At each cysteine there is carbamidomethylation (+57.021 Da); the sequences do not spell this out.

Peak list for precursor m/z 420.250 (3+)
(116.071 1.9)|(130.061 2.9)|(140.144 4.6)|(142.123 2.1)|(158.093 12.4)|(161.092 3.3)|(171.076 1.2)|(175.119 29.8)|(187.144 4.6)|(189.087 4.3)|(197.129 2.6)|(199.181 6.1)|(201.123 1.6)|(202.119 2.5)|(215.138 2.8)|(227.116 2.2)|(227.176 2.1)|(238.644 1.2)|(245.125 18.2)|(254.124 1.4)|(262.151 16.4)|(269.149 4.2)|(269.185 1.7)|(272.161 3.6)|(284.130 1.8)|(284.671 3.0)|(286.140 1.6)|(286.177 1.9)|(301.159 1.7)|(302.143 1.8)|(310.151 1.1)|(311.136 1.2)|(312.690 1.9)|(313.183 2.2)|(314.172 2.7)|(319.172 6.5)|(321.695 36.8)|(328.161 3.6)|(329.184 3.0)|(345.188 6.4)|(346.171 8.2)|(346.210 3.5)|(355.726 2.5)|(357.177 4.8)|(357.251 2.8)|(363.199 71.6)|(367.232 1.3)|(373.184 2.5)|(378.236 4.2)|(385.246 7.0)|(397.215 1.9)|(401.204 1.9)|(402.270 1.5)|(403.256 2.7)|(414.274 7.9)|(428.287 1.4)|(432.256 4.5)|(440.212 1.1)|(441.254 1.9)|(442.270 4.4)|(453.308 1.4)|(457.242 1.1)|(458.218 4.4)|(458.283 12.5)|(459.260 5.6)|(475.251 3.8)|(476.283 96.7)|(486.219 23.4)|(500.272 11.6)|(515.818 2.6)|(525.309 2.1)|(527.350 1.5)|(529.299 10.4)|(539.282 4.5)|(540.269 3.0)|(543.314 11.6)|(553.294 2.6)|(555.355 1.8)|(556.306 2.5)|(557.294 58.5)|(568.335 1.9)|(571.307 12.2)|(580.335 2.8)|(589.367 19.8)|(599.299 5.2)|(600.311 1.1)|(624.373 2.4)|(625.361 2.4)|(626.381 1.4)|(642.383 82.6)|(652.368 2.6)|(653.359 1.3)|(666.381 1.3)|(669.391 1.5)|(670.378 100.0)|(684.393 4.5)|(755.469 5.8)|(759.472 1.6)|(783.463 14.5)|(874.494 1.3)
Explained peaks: 175.119 -> y1; 262.151 -> y2; 363.199 -> y3; 476.283 -> y4; 238.644 -> y4(2+); 589.367 -> y5; 759.472 -> y7; 874.494 -> y8; 515.818 -> y9(2+); 580.335 -> y10(2+); 385.246 -> b3; 500.272 -> b4; 557.294 -> b5; 670.378 -> b6; 783.463 -> b7; 158.093 -> y1-NH3; 245.125 -> y2-NH3; 345.188 -> y3-H2O; 346.171 -> y3-NH3; 459.260 -> y4-NH3; 367.232 -> b3-H2O; 539.282 -> b5-H2O; 540.269 -> b5-NH3; 652.368 -> b6-H2O; 201.123 -> a2; 357.251 -> a3; 529.299 -> a5; 642.383 -> a6; 755.469 -> a7; 161.092 -> internal TS-CO; 171.076 -> internal TS-H2O; 187.144 -> internal LT-CO; 189.087 -> internal TS; 197.129 -> internal LT-H2O; 199.181 -> internal LI-CO; 215.138 -> internal LT; 227.176 -> internal LI; 272.161 -> internal K(me2)D; 286.140 -> internal DGL; 286.177 -> internal EK(me2); 329.184 -> internal K(me2)DG; 401.204 -> internal EK(me2)D; 442.270 -> internal K(me2)DGL
Best hit: VEK(me2)DGLILTSR (prob. 90%)
Mods: dimethylation on K3; Formula: C55H99N15O18; Monoisotopic mass: 1257.7293 Da; Backbone bonds with an ion: 10 of 10; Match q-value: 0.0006; Order taken from the database: none

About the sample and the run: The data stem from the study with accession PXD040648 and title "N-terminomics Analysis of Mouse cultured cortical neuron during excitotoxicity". Sample organism: Mus musculus. Experimental condition: strain: C57BL/6; material: primary cortical neurons (embryonic, 7 days in vitro); medium: neurobasal medium with B27; extract: N-terminal peptide enrichment (TAILS); fraction: fraction 1. Enzyme: trypsin. The mass spectrometer used was LTQ Orbitrap, with HCD as the fragmentation method.